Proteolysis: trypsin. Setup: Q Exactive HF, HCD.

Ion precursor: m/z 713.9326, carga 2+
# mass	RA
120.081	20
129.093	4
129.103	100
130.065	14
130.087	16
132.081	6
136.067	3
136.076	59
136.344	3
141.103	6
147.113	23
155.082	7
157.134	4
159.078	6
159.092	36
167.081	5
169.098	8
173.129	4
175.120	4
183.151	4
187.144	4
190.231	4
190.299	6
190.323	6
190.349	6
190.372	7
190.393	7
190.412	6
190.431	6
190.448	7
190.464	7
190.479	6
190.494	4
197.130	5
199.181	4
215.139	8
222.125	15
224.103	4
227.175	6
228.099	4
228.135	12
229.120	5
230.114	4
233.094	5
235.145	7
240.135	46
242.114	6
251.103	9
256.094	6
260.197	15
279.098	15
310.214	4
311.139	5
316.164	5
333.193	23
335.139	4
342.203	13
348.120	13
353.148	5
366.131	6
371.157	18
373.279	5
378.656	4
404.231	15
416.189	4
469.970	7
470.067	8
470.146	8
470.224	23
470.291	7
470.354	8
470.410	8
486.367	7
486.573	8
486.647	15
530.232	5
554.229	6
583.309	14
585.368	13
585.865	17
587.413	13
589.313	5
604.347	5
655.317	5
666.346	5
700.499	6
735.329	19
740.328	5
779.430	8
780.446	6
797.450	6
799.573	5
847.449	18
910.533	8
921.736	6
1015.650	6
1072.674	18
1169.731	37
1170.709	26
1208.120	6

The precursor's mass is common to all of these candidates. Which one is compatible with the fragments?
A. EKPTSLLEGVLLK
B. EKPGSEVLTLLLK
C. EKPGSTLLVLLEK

Option B, EKPGSEVLTLLLK. Matched ions (b and y): 6 for A, 11 for B and 5 for C.

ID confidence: 0.99
Peak labels: y1-18 129.10, b2-18 240.14, y11 1169.73, y1 147.11, y10 1072.67, y11^2 iso1 585.87, y1-17 130.09, y2 260.20, y11^2 585.37, y5 587.41, y4 486.37, y6 700.50, y9 1015.65, y7 799.57, y3 373.28